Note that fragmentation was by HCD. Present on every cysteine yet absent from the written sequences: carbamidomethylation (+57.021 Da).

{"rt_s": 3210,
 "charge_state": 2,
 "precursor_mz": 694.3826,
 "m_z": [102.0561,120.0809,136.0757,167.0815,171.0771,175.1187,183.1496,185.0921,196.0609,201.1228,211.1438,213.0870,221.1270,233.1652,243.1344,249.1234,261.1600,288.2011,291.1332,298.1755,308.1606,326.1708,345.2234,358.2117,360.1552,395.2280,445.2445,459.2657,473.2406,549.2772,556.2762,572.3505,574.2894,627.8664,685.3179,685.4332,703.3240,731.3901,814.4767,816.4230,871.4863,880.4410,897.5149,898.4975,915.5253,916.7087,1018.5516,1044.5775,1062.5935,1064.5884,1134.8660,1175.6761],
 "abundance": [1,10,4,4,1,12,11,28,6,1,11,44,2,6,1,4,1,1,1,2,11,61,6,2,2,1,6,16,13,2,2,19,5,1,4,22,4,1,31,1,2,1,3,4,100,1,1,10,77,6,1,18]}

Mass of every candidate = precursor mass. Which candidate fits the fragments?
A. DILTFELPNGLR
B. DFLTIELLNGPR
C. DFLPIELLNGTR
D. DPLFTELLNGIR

D

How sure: 0.99
Peak assignments: 102.0561 imm(E); 120.0809 imm(F); 175.1187 y1; 183.1496 internal PL-CO; 185.0921 a2; 211.1438 internal PL; 213.0870 b2; 221.1270 internal FT-CO; 233.1652 internal LF-CO; 243.1344 internal EL; 249.1234 internal FT; 261.1600 internal LF; 288.2011 y2; 298.1755 a3; 308.1606 b3-H2O; 326.1708 b3; 345.2234 y3; 358.2117 internal PLF; 445.2445 a4; 459.2657 y4; 473.2406 b4; 556.2762 b5-H2O; 572.3505 y5; 574.2894 b5; 627.8664 y11-H2O++; 685.3179 b6-H2O; 685.4332 y6; 703.3240 b6; 814.4767 y7; 897.5149 y8-H2O; 898.4975 y8-NH3; 915.5253 y8; 1044.5775 y9-H2O; 1062.5935 y9; 1175.6761 y10